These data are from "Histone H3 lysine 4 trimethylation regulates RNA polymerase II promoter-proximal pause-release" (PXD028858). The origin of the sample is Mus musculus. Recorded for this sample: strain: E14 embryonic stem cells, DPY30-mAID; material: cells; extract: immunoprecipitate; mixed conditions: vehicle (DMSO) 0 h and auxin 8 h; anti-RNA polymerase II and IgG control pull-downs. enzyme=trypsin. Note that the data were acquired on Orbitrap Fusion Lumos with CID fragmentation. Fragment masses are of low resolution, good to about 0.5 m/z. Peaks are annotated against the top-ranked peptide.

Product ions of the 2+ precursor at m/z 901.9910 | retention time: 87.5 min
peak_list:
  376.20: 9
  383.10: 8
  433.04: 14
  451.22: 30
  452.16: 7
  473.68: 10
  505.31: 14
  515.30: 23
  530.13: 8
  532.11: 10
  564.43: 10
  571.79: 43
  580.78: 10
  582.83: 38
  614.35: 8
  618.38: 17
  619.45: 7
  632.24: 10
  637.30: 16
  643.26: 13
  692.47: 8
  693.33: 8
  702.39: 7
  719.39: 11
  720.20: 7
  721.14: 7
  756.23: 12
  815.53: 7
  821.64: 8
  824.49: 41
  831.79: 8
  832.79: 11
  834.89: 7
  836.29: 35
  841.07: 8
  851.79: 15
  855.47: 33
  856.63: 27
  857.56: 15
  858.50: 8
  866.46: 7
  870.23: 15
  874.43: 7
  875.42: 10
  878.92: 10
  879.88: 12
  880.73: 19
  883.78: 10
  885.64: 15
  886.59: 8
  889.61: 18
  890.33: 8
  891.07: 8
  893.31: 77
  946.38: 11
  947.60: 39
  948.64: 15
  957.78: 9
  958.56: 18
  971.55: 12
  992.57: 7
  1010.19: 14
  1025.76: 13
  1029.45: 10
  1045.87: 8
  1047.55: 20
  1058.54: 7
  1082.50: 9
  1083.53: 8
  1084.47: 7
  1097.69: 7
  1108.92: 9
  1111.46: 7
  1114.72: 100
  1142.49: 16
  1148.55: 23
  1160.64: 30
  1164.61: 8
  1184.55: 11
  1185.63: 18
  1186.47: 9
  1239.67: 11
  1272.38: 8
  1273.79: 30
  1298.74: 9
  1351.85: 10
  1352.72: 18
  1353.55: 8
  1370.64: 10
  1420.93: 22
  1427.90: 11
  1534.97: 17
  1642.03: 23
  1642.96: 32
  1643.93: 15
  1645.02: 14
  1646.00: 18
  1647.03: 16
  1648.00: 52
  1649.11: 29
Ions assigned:
383.10  y3
530.13  y4
643.26  y5
1370.64  y12
632.24  b3
875.42  b5
946.38  b6
1047.55  b7
1160.64  b8
1273.79  b9
1420.93  b10
1534.97  b11
1648.00  b12
1352.72  y12-H2O
614.35  b3-H2O
1029.45  b7-H2O
893.31  precursor-H2O++
1353.55  y12-H2O M+1
1649.11  b12 M+1
Peptide candidates: {"(+304.21)-QAQENATLLFNIH": "very high"}
Modifications: a TMTpro tag on the N-terminus; Cleavages seen: 10 of 12; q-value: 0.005; Source protein: DNA-directed RNA polymerase II subunit RPB1 (Polr2a, P08775); Position in protein: 1032-1044; Protein's organism: Mus musculus; Measured neutral mass: 1801.967 Da; Stretches of unproven order: A2-Q3, E4-N5